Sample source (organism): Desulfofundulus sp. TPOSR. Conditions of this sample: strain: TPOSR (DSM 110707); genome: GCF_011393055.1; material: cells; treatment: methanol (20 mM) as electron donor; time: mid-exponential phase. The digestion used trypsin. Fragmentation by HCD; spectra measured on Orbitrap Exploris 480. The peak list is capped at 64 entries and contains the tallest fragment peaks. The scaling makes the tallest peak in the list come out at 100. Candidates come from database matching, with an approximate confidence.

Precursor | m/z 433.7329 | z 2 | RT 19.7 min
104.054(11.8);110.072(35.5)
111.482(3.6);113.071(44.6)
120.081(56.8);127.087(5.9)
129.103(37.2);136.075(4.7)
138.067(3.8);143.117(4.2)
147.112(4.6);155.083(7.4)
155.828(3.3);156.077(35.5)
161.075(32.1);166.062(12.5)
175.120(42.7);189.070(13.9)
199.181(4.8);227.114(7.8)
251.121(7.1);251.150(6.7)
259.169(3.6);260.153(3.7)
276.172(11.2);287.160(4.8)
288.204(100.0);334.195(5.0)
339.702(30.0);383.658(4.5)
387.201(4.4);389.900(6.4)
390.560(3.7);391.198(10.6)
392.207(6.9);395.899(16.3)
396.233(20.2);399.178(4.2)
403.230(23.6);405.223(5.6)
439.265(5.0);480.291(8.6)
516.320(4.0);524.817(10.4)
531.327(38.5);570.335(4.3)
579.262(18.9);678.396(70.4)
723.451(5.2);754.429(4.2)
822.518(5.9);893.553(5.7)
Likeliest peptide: GMFKDIR
Estimated probability: 0.99
Alternative assignments: none
Monoisotopic mass: 865.4480 Da | Explained intensity: 56% | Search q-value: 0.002 | Order not fixed by the main ion series: none
Peak labels: 175.12 = y1, 288.20 = y2, 403.23 = y3, 531.33 = y4, 678.40 = y5, 339.70 = y5++, 405.22 = y6++, 189.07 = b2, 579.26 = b5, 161.08 = a2, 276.17 = int. FK, 391.20 = int. FKD, 104.05 = imm(M), 120.08 = imm(F)